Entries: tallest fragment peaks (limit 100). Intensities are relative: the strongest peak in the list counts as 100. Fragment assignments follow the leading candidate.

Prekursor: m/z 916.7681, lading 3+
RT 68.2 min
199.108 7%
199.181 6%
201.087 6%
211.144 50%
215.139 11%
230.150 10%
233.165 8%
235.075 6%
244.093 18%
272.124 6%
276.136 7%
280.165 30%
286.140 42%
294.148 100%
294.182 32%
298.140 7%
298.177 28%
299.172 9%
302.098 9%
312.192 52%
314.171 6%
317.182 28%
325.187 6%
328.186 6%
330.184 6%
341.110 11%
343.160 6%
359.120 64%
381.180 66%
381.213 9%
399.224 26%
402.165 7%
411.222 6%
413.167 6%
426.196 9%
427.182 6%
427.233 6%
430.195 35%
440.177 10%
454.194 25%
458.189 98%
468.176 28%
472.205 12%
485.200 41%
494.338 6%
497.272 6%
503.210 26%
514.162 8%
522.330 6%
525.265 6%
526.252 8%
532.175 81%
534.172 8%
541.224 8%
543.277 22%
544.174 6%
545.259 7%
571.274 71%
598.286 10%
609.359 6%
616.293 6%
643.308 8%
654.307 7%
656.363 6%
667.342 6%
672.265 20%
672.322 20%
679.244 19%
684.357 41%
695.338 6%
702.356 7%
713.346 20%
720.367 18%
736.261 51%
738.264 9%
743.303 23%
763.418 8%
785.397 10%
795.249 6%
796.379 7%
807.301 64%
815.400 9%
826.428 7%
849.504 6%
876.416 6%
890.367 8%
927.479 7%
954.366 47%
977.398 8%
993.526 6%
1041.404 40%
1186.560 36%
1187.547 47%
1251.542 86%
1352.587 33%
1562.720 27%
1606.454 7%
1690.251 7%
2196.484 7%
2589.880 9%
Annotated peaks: 199.108 [TP internal], 201.087 [EA internal], 211.144 [PI internal], 215.139 [IT internal], 230.150 [y2-CH4SO], 235.075 [SM[Oxidation] internal], 244.093 [b3], 276.136 [y2-H2O], 280.165 [PLS-H2O internal], 286.140 [ADV internal], 294.148 [y2], 294.182 [PIT-H2O internal], 298.140 [EAP internal], 298.177 [PLS internal], 302.098 [DAD internal], 312.192 [PIT internal], 317.182 [y3-CH4SO], 328.186 [DVI internal], 341.110 [b4-H2O], 359.120 [b4], 381.180 [y3], 399.224 [ADVI internal], 411.222 [EAPI internal], 430.195 [a5], 440.177 [b5-H2O], 458.189 [b5], 468.176 [y4-CH4SO], 514.162 [y4-H2O], 522.330 [PITPL internal], 532.175 [y4], 543.277 [a6], 571.274 [b6], 609.359 [PITPLS internal], 656.363 [a7], 672.265 [y6-CH4SO], 679.244 [y5], 684.357 [b7], 736.261 [y6], 743.303 [y7-CH4SO], 807.301 [y7], 890.367 [y8-CH4SO], 954.366 [y8], 977.398 [y9-CH4SO], 1041.404 [y9], 1186.560 [b13], 1187.547 [y11-CH4SO], 1251.542 [y11], 1352.587 [y12], 1562.720 [y14]
Best match: GDADVIITGGSEAPITPLSFAGFC[Trioxidation]SM[Oxidation]K - 0.90
Mods: trioxidation on C24 and oxidation on M26
Formula: C118H186N28O43S2
Theoretical neutral mass: 2747.2670 Da
Precursor mass error: +5.6 ppm
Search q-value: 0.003
Protein's organism: Acetivibrio thermocellus
Measured neutral mass: 2747.282 Da

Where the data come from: The sample: organism: SEM1b microbial consortium (Ruminiclostridium thermocellum, Coprothermobacter proteolyticus, Methanothermobacter thermautotrophicus and others); material: cells from culture; medium: spruce cellulose medium; time: 38 h. Peptides were produced with trypsin as the protease. Instrument = Q Exactive; fragmentation = HCD.